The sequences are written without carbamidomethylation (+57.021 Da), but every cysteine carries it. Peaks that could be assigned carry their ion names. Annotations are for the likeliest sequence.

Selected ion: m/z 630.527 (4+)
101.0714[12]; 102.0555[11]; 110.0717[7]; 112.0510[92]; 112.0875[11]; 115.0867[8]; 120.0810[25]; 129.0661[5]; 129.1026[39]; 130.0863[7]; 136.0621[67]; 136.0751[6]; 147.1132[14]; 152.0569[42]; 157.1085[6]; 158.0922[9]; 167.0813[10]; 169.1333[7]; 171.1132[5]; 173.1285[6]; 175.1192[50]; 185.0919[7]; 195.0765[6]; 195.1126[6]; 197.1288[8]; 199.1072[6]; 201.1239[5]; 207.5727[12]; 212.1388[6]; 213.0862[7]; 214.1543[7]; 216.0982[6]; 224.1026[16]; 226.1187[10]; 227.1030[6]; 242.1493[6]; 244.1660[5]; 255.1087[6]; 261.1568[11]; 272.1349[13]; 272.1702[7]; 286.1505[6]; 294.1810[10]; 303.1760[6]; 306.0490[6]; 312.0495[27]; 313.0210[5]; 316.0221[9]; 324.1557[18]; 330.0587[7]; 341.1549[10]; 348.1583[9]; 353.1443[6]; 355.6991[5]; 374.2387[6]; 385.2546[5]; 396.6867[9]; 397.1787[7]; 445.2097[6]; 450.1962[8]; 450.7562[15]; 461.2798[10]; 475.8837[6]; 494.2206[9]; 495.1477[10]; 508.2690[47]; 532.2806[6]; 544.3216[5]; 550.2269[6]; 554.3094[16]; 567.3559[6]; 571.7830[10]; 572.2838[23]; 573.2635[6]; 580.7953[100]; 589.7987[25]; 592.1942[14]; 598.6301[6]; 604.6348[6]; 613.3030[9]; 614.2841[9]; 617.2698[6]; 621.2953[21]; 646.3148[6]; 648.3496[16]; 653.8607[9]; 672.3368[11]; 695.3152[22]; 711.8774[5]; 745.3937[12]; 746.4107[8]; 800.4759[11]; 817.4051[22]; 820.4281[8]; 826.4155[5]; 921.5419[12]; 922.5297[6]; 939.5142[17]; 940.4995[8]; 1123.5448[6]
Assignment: no confident match

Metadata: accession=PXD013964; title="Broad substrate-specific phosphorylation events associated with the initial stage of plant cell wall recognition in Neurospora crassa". organism=Neurospora crassa. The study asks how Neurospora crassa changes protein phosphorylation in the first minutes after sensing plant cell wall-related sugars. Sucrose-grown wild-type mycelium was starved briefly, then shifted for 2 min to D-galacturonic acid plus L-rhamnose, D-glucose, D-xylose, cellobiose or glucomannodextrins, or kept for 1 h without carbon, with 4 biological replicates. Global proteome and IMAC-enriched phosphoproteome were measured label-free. Sample details: strain: FGSC 2489; genotype: wild type; medium: Vogel's salts, pre-grown on 2% sucrose; treatment: D-glucose; dose: 2 mM; time: 2 minute; extract: IMAC phosphopeptide enrichment. Run on Q Exactive.